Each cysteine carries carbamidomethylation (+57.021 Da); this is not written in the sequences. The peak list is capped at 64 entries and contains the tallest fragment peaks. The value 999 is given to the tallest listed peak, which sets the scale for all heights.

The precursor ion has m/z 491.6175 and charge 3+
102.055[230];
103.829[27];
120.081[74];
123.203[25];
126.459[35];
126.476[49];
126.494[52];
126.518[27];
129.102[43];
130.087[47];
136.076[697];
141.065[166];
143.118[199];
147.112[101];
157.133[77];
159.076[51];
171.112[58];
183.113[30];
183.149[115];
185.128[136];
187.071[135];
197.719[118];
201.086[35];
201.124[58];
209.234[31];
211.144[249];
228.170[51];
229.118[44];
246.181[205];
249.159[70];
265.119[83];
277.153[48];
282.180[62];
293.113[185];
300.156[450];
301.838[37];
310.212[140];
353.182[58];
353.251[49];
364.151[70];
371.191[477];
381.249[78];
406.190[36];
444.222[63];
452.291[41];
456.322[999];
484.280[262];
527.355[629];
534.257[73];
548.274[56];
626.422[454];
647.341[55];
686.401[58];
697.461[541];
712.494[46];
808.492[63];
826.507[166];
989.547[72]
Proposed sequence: ADIAIYEAVAPLVK
Match confidence: 0.99
Mods: none
Formula: C69H113N15O20
Theoretical neutral mass: 1471.8286 Da
Matched intensity: 86%
Cleavages seen: 11 of 13
Protein: tRNA-binding domain-containing protein (SMACR_01042, A0A8S8ZTN3)
Position in protein: 58-71
Order not fixed by the main ion series: A1-D2, P11-L12
Ion assignments:
102.055[230] = E immonium;
103.829[27] = ?;
120.081[74] = ?;
123.203[25] = ?;
126.459[35] = ?;
126.476[49] = ?;
126.494[52] = ?;
126.518[27] = ?;
129.102[43] = y1-H2O;
130.087[47] = y1-NH3;
136.076[697] = Y immonium;
141.065[166] = ?;
143.118[199] = int(AV-CO);
147.112[101] = y1;
157.133[77] = int(IA-CO);
159.076[51] = a2;
171.112[58] = int(AV);
183.113[30] = ?;
183.149[115] = int(PL-CO);
185.128[136] = int(IA);
187.071[135] = b2;
197.719[118] = ?;
201.086[35] = int(EA);
201.124[58] = int(DI-CO);
209.234[31] = ?;
211.144[249] = int(PL);
228.170[51] = y2-H2O;
229.118[44] = int(DI);
246.181[205] = y2;
249.159[70] = int(IY-CO);
265.119[83] = int(YE-CO);
277.153[48] = int(IY);
282.180[62] = int(APL);
293.113[185] = int(YE);
300.156[450] = b3;
301.838[37] = ?;
310.212[140] = int(PLV);
353.182[58] = b4-H2O;
353.251[49] = ?;
364.151[70] = int(YEA);
371.191[477] = b4;
381.249[78] = int(VAPL);
406.190[36] = ?;
444.222[63] = ?;
452.291[41] = ?;
456.322[999] = y4;
484.280[262] = b5;
527.355[629] = y5;
534.257[73] = ?;
548.274[56] = ?;
626.422[454] = y6;
647.341[55] = b6;
686.401[58] = ?;
697.461[541] = y7;
712.494[46] = ?;
808.492[63] = y8-H2O;
826.507[166] = y8;
989.547[72] = ?

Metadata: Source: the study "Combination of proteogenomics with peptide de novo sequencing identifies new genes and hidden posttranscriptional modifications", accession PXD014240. The origin of the sample is Sordaria macrospora. Experimental condition: strain: R19027 (wild type); genotype: wild type; genome: PRJNA391581; material: mycelium; time: 7 days; medium: BMM liquid medium; method: trypsin digestion, pH 8. Proteins were digested with trypsin.